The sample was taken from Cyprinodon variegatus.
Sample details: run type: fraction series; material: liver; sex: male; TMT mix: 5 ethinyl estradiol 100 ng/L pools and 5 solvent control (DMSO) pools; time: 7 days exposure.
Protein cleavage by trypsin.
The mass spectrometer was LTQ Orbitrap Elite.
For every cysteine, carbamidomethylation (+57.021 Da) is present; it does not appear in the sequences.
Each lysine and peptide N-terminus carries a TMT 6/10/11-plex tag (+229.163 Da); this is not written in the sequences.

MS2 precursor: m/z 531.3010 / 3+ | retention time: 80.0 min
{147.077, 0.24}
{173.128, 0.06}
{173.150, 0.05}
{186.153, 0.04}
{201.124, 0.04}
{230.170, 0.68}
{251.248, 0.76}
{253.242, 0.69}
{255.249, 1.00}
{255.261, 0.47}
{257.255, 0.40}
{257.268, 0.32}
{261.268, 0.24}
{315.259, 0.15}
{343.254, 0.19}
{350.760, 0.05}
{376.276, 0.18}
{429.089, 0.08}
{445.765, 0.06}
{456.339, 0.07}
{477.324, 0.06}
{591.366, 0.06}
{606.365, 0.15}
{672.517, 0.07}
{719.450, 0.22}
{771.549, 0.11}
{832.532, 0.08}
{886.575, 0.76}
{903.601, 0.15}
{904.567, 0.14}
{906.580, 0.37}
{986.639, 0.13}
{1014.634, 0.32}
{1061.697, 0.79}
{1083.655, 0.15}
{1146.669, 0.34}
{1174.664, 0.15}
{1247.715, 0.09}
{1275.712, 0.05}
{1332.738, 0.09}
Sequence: KLADQCTGLQ
Confidence: 0.98
Mods: only the fixed ones
Error: +0.4 ppm
Share of listed intensity explained: 31%
Backbone bonds with an ion: 8 of 9
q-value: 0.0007
Observed mass: 1590.881 Da
Matched peaks: 147.077 y1 | 230.170 whole tag | 350.760 b2^2 | 672.517 a2 | 771.549 b3 | 886.575 b4 | 986.639 a5 | 1014.634 b5 | 1146.669 a6 | 1174.664 b6 | 1247.715 a7 | 1275.712 b7 | 1332.738 b8